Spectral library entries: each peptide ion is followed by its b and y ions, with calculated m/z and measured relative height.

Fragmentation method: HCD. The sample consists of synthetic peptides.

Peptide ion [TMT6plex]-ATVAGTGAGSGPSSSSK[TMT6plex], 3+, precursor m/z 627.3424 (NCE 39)
301.207	247	b1
376.276	937	y1
402.255	268	b2
411.232	247	y6²⁺
463.308	793	y2
501.323	463	b3
550.340	999	y3
572.361	649	b4
629.382	412	b5
637.372	917	y4
724.404	834	y5
730.430	402	b6
787.451	803	b7
821.457	865	y6
858.488	484	b8
878.478	371	y7
1002.542	350	b10
1059.563	247	b11

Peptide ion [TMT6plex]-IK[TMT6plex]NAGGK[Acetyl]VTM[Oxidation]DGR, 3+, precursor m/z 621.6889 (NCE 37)
175.119	80	y1
232.140	999	y2
343.254	80	b1
347.167	40	y3
350.760	60	b2²⁺
407.781	120	b3²⁺
443.300	110	b4²⁺
471.810	60	b5²⁺
500.321	60	b6²⁺
585.374	500	b7²⁺
595.250	20	y5
634.908	210	b8²⁺
685.432	130	b9²⁺
694.319	10	y6
760.906	20	y12²⁺
816.463	50	b11²⁺
844.974	20	b12²⁺
978.467	10	y9
999.635	10	b6
1169.741	20	b7

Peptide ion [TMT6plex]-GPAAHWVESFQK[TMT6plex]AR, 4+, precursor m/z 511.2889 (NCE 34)
175.119	70	y1
287.192	40	b1
332.192	529	b5²⁺
366.240	10	y4²⁺
425.232	190	b6²⁺
439.774	30	y5²⁺
455.282	170	b3
474.766	70	b7²⁺
483.290	190	y6²⁺
506.279	260	y10³⁺
526.319	989	b4
529.958	10	y11³⁺
539.288	70	b8²⁺
547.811	460	y7²⁺
582.804	20	b9²⁺
585.988	20	y13³⁺
597.346	959	y8²⁺
599.666	20	b12³⁺
623.346	20	b13³⁺
663.378	210	b5
690.385	999	y9²⁺
758.915	40	y10²⁺
794.433	10	y11²⁺
1094.616	10	y7

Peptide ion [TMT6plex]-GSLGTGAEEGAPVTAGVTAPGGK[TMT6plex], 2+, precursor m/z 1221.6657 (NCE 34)
287.192	30	b1
374.224	60	b2
376.276	60	y1
433.297	50	y2
487.308	90	b3
490.319	20	y3
544.329	50	b4
587.371	999	y4
645.377	70	b5
658.409	200	y5
702.398	50	b6
759.456	200	y6
773.435	70	b7
858.525	30	y7
902.478	90	b8
915.546	120	y8
986.583	60	y9
1031.521	120	b9
1087.631	100	y10
1088.542	100	b10
1159.579	350	b11
1256.632	10	b12
1283.752	190	y12
1354.789	20	y13
1355.700	70	b13
1411.811	40	y14
1456.748	20	b14
1527.785	30	b15
1540.853	20	y15
1584.807	10	b16
1683.875	20	b17
1784.923	10	b18
1855.960	20	b19

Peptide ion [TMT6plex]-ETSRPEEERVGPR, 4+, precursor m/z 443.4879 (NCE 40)
136.589	20	y2²⁺
165.100	20	y3²⁺
175.119	709	y1
214.634	20	y4²⁺
272.172	250	y2
292.685	390	y5²⁺
329.193	829	y3
352.200	290	b4²⁺
356.853	100	y9³⁺
357.206	849	y6²⁺
359.213	460	b1
400.727	50	b5²⁺
421.728	240	y7²⁺
428.262	629	y4
437.897	50	y11³⁺
448.563	310	b9³⁺
460.260	400	b2
465.248	400	b6²⁺
471.580	130	y12³⁺
481.586	30	b10³⁺
486.249	280	y8²⁺
500.593	180	b11³⁺
529.769	330	b7²⁺
532.944	60	b12³⁺
534.775	999	y9²⁺
547.292	250	b3
594.291	230	b8²⁺
672.341	50	b9²⁺

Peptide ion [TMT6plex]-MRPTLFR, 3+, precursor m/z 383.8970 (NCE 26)
175.119	599	y1
259.160	999	b2²⁺
317.190	400	y5²⁺
322.187	400	y2
361.211	200	b1
414.752	400	b5²⁺
435.271	599	y3
488.286	799	b6²⁺
536.319	400	y4
633.372	799	y5

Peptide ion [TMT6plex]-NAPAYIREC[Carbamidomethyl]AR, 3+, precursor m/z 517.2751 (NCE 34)
175.119	440	y1
246.156	60	y2
344.213	170	b1
346.169	30	y5²⁺
402.711	50	y6²⁺
406.187	210	y3
415.250	699	b2
484.243	50	y7²⁺
508.298	270	b7²⁺
535.229	370	y4
568.287	230	y9²⁺
572.819	130	b8²⁺
583.340	999	b4
603.806	250	y10²⁺
652.835	210	b9²⁺
688.353	380	b10²⁺
746.403	480	b5
859.488	50	b6

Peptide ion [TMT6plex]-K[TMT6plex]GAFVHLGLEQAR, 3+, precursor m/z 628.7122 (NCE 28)
175.119	170	y1
294.218	30	b1²⁺
358.247	110	b3²⁺
374.215	120	y3
431.781	310	b4²⁺
462.257	320	y8²⁺
481.315	519	b5²⁺
503.257	60	y4
511.791	40	y9²⁺
549.845	999	b6²⁺
606.387	609	b7²⁺
616.341	70	y5
634.898	130	b8²⁺
673.363	649	y6
691.440	80	b9²⁺
715.487	50	b3
755.961	160	b10²⁺
786.447	350	y7
819.990	40	b11²⁺
862.555	60	b4
923.506	180	y8
961.624	120	b5
1022.574	50	y9

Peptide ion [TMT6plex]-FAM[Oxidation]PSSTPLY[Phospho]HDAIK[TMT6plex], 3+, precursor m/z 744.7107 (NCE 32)
376.276	380	y1
377.239	70	b1
406.745	360	y5²⁺
448.276	100	b2
489.360	230	y2
528.260	310	y6²⁺
560.397	450	y3
584.802	30	y7²⁺
595.311	240	b3
633.328	999	y8²⁺
675.424	500	y4
683.852	140	y9²⁺
727.368	50	y10²⁺
770.884	20	y11²⁺
779.396	80	b5
812.483	330	y5
819.411	110	y12²⁺
836.868	170	b12²⁺
866.428	80	b6
872.386	90	b13²⁺
928.447	10	y14²⁺
928.928	50	b14²⁺
967.476	290	b7
1055.512	60	y6
1168.596	30	y7
1177.612	40	b9
1265.649	70	y8
1420.642	50	b10